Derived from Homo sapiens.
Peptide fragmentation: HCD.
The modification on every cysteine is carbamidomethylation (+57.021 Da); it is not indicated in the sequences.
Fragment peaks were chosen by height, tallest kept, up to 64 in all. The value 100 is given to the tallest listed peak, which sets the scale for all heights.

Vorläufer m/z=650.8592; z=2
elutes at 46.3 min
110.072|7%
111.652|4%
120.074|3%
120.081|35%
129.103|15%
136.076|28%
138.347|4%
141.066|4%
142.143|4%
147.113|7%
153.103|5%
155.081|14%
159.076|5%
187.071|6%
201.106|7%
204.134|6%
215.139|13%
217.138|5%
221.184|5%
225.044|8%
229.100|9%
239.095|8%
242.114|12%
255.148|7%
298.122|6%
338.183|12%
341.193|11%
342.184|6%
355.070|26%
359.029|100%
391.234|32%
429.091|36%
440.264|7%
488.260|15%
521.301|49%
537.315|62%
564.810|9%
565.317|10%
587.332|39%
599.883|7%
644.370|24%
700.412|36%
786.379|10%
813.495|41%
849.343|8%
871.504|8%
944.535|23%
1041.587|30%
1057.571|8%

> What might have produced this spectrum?
- ATSPMLIVFHGK	confident, 99%

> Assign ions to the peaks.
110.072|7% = immonium H
111.652|4% = ?
120.074|3% = ?
120.081|35% = immonium F
129.103|15% = y1-H2O
136.076|28% = ?
138.347|4% = ?
141.066|4% = ?
142.143|4% = ?
147.113|7% = y1
153.103|5% = ?
155.081|14% = b2-H2O
159.076|5% = ?
187.071|6% = ?
201.106|7% = ?
204.134|6% = y2
215.139|13% = ?
217.138|5% = ?
221.184|5% = ?
225.044|8% = ?
229.100|9% = ?
239.095|8% = ?
242.114|12% = b3-H2O
255.148|7% = ?
298.122|6% = ?
338.183|12% = ?
341.193|11% = y3
342.184|6% = internal PML
355.070|26% = ?
359.029|100% = ?
391.234|32% = ?
429.091|36% = ?
440.264|7% = ?
488.260|15% = y4
521.301|49% = y9++
537.315|62% = ?
564.810|9% = y10++
565.317|10% = y10++ isotope
587.332|39% = y5
599.883|7% = ?
644.370|24% = ?
700.412|36% = y6
786.379|10% = ?
813.495|41% = y7
849.343|8% = ?
871.504|8% = ?
944.535|23% = y8
1041.587|30% = y9
1057.571|8% = ?

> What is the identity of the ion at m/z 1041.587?
The ion y9 gives the peak at m/z 1041.587; it corresponds to the last 9 residues (PMLIVFHGK), charge 1+.

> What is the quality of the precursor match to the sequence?
The theoretical m/z is 650.8577, which gives an error of +2.2 ppm.